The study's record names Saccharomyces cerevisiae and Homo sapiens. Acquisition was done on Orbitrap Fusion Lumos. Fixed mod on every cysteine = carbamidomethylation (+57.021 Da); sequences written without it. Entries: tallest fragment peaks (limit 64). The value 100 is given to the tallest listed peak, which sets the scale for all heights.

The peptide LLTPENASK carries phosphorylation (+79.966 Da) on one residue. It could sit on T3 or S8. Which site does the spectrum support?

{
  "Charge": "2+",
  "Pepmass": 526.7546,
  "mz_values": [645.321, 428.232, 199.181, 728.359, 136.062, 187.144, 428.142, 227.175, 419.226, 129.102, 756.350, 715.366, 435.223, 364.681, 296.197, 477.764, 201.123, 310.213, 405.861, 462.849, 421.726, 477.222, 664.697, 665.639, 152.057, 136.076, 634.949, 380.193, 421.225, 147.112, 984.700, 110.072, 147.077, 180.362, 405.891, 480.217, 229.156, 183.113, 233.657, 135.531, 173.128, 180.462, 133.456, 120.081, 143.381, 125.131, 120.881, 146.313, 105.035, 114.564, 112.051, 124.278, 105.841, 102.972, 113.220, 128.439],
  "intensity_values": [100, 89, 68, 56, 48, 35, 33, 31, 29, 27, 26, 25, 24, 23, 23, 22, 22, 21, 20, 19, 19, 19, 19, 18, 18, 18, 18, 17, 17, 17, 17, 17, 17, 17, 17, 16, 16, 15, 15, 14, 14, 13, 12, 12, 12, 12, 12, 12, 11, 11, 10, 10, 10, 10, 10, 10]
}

Placement on T3 fits y4 at 419.226 and y6 at 645.321; placement on S8 does not. So it is T3: LLT(+79.97)PENASK.

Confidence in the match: 99%
Annotated peaks: 147.112 -> y1, 419.226 -> y4, 645.321 -> y6, 227.175 -> b2, 129.102 -> y1-H2O, 728.359 -> y7-H3PO4, 364.681 -> y7-H3PO4++, 421.225 -> y8-H3PO4++, 310.213 -> b3-H3PO4, 199.181 -> a2, 380.193 -> a3, 477.764 -> parent-H3PO4++, 421.726 -> y8-H3PO4++ 13C